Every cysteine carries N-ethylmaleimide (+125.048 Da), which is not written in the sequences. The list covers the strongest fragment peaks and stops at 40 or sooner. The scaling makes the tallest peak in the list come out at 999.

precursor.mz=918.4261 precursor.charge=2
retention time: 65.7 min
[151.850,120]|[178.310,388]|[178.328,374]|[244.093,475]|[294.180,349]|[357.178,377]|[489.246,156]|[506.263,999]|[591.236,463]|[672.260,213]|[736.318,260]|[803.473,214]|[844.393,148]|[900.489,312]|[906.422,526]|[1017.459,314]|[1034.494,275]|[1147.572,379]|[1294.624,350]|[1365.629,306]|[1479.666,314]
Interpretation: NELNAM(ox)IQGIDDPDFK (confidence 0.99)
Modified residues: oxidation on M6; Molecular formula: C78H122N20O29S; Theoretical neutral mass: 1834.8407 Da; Matched intensity: 70%; Cleavages seen: 10 of 15; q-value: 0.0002; Order not shown by the fragments: N1-E2, G9-I10, P13-D14, F15-K16
Assigned peaks:
[151.850,120] <unassigned>|[178.310,388] <unassigned>|[178.328,374] <unassigned>|[244.093,475] <b(2)>|[294.180,349] <y(2)>|[357.178,377] <b(3)>|[489.246,156] <unassigned>|[506.263,999] <y(4)>|[591.236,463] <unassigned>|[672.260,213] <b(6)-NH3>|[736.318,260] <y(6)>|[803.473,214] <unassigned>|[844.393,148] <unassigned>|[900.489,312] <unassigned>|[906.422,526] <y(8)>|[1017.459,314] <y(9)-NH3>|[1034.494,275] <y(9)>|[1147.572,379] <y(10)>|[1294.624,350] <y(11)>|[1365.629,306] <y(12)>|[1479.666,314] <y(13)>

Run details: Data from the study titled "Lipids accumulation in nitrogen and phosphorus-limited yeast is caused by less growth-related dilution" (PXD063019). Species listed for the study: Yarrowia lipolytica and Rhodotorula toruloides. Enzyme: trypsin. The peptide ions were fragmented by HCD.